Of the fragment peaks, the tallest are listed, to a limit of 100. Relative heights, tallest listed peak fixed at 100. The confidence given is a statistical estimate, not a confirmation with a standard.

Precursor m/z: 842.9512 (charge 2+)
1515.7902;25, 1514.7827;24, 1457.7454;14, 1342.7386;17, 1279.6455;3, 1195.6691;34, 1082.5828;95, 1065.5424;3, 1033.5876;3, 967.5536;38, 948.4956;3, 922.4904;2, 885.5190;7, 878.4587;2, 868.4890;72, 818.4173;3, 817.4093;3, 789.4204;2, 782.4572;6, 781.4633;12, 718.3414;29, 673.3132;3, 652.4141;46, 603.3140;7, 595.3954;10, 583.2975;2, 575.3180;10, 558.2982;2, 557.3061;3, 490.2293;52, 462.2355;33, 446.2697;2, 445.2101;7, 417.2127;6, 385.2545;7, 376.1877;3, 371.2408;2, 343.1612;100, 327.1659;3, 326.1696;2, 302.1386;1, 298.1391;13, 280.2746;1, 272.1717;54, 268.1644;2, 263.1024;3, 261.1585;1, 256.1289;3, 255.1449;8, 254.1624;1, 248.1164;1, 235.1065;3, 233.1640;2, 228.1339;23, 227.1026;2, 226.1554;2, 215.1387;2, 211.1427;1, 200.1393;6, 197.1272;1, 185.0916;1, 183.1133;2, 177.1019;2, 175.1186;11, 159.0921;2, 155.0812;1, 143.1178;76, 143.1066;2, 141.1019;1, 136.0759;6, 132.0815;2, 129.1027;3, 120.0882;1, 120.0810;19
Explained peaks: y1+ (175.1186); y2+ (272.1717); y3+ (385.2545); y5+ (595.3954); y6+ (652.4141); y7+ (781.4633); y8+ (868.4890); y9+ (967.5536); y10+ (1082.5828); y11+ (1195.6691); y12+ (1342.7386); y14+ (1514.7827); b2+ (228.1339); b3+ (343.1612); b4+ (490.2293); b5+ (603.3140); b6+ (718.3414); b7+ (817.4093); y2-H2O+ (254.1624); y2-NH3+ (255.1449); a1+ (143.1178); a2+ (200.1393); a4+ (462.2355); a5+ (575.3180); int. GP (155.0812); int. PL (211.1427); int. FI-CO (233.1640); int. DF-CO (235.1065); int. FI (261.1585); int. DF (263.1024); int. GPL (268.1644); int. DFI (376.1877); F immonium (120.0810); y14+ M+1 (1515.7902)
Sequence: (+57.02)-IGDFIDVSEGPLIPR 90%
Modifications: carbamidomethylation on the N-terminus
Precursor mass error: +2.8 ppm
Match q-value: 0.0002
Source protein: Large ribosomal subunit protein mL39 (MRPL39, Q9NYK5)
Residues: 257-271
Taxon: Homo sapiens
Measured neutral mass: 1683.888 Da

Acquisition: Sample source (organism): Homo sapiens. Experimental condition: strain: HEK293T; material: cells; treatment: paclitaxel (mitotic arrest); time: mitosis; medium: DMEM with 10% fetal bovine serum; extract: anti-FLAG immunoprecipitation, in-gel digest. The protease here was trypsin. Recorded with HCD fragmentation (instrument: Q Exactive HF).